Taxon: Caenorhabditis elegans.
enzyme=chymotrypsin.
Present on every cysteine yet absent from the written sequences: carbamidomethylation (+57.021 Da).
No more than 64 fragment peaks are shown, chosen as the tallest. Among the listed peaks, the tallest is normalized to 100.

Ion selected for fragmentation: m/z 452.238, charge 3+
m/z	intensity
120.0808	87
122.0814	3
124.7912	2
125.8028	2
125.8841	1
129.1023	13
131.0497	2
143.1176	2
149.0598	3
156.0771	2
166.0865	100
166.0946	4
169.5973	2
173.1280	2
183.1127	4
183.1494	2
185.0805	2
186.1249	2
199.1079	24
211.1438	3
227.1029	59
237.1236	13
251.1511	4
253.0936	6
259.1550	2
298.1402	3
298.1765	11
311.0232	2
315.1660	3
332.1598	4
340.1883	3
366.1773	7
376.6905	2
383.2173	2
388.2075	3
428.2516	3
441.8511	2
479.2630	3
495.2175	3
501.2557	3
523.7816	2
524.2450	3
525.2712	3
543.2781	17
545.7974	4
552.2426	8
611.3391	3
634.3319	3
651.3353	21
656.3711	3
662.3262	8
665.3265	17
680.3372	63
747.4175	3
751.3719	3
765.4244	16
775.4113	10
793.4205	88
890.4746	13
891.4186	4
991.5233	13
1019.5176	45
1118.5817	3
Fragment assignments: 120.0808 [imm F] | 166.0865 [y1] | 183.1494 [internal LP-CO] | 186.1249 [b2] | 199.1079 [internal PE-CO] | 211.1438 [internal LP] | 227.1029 [internal PE] | 237.1236 [y2] | 251.1511 [internal HL] | 253.0936 [internal DH] | 298.1402 [b3-NH3] | 315.1660 [b3] | 332.1598 [b6-NH3++] | 340.1883 [internal LPE] | 366.1773 [internal LDH] | 388.2075 [b7-H2O++] | 428.2516 [b4] | 479.2630 [internal LDHL] | 495.2175 [internal ELDH] | 501.2557 [b9-H2O++] | 525.2712 [b5-H2O] | 543.2781 [b5] | 662.3262 [b6-H2O] | 680.3372 [b6] | 765.4244 [a7] | 775.4113 [b7-H2O] | 793.4205 [b7] | 890.4746 [b8] | 991.5233 [a9] | 1019.5176 [b9] | 1118.5817 [b10]
Putative IDs: {"KGELDHLPEVAF": "99%"}
Calculated monoisotopic mass: 1353.6929 Da
Explained intensity: 82%
Bonds covered: 10 of 11
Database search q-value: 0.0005